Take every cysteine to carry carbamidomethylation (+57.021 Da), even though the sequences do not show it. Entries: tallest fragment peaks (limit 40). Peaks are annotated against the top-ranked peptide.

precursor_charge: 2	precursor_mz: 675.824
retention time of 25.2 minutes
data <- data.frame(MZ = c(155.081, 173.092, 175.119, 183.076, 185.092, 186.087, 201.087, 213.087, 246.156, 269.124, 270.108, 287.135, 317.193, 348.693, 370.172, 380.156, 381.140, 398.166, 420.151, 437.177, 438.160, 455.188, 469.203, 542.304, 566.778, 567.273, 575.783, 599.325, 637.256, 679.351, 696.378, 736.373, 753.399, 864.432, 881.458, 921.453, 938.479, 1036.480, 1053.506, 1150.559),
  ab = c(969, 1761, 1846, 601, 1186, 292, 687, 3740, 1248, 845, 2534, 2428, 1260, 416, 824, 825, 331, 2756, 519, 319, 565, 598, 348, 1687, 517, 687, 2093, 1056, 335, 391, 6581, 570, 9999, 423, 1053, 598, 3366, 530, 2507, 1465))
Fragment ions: {"y1": 175.119, "y2": 246.156, "y3": 317.193, "y5": 542.304, "y6": 599.325, "y7": 696.378, "y7^2+": 348.693, "y8": 753.399, "y9": 881.458, "y10": 938.479, "y11": 1053.506, "y12": 1150.559, "y12^2+": 575.783, "b2": 201.087, "y7-NH3": 679.351, "y8-NH3": 736.373, "y9-NH3": 864.432, "y10-NH3": 921.453, "y11-NH3": 1036.480, "y12-H2O^2+": 566.778, "y12-NH3^2+": 567.273, "b2-H2O": 183.076, "b7-H2O": 637.256, "a2": 173.092, "int. GP": 155.081, "int. PD-CO": 185.092, "int. GQ": 186.087, "int. PD": 213.087, "int. PDG": 270.108, "int. PDGQ": 398.166, "int. PDGQG": 455.188}
Interpretation: EAPDGQGPGPQAAR, almost certain
Formula: C55H87N19O21; Calculated mass: 1349.6324 Da; Bond coverage: 11 of 13; From protein: Protein phosphatase 1 regulatory subunit 12C (PPP1R12C, Q9BZL4); Protein positions: 610-623; Precursor neutral mass: 1349.633 Da

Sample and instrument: Organism: Homo sapiens. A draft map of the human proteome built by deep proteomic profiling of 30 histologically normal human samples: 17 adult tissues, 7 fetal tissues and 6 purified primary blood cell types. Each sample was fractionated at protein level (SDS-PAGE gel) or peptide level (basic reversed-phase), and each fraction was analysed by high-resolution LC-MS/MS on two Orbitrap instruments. Sample conditions: clinical group: histologically normal; time: adult; material: rectum; extract: basic reversed-phase peptide fractionation; method: basic reversed-phase fractionation, LTQ Orbitrap Elite; fraction: 09. Spectra were acquired by HCD fragmentation.